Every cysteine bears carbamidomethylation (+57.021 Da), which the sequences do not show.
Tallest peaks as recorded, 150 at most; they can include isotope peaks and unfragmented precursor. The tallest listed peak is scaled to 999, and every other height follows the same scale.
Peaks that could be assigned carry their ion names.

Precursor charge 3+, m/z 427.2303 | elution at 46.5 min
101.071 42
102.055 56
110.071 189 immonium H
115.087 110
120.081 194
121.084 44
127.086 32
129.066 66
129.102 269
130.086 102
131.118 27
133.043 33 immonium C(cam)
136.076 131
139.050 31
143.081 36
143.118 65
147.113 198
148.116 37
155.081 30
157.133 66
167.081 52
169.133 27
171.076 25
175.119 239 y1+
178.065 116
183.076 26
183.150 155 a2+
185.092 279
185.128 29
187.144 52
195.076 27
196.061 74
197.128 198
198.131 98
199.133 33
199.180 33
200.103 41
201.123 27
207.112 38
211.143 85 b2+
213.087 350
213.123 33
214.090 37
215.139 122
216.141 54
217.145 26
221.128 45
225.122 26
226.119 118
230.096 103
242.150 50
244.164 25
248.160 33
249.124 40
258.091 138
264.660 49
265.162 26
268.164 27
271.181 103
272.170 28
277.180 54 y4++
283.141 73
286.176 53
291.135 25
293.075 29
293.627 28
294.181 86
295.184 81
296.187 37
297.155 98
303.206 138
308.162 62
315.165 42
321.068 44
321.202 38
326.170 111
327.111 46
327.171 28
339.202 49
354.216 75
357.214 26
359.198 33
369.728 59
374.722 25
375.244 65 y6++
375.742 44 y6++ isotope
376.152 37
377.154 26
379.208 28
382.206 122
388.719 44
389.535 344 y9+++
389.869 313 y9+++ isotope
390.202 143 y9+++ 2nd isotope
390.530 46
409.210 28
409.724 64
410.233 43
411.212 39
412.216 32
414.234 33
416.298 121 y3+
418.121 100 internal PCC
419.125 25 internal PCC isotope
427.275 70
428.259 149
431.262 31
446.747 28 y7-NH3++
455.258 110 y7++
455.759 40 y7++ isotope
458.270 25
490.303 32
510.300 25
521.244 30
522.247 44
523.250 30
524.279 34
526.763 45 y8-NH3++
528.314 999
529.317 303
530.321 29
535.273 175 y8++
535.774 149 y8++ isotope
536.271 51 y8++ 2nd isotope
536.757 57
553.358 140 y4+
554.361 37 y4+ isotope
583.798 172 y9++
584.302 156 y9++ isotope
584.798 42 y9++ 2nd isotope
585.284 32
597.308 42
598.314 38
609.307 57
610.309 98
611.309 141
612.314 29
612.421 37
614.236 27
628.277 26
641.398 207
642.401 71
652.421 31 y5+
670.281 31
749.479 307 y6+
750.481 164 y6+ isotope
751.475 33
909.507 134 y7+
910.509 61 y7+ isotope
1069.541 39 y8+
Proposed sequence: IPCCPVHLKR 0.99
Error: +0.1 ppm
Explained intensity: 30%
Bond coverage: 8 of 9
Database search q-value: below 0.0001
Observed mass: 1278.669 Da

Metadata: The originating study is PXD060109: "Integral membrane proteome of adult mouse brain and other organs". This sample is of Mus musculus origin. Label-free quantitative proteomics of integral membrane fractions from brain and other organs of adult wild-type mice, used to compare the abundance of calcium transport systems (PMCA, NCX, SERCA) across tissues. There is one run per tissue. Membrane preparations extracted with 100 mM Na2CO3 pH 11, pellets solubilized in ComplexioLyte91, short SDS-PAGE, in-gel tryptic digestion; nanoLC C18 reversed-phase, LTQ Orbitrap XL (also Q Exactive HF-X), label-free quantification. The sample: genotype: wild type; material: lung; extract: integral membrane fraction (carbonate-extracted); time: adult. Digestion was done with trypsin.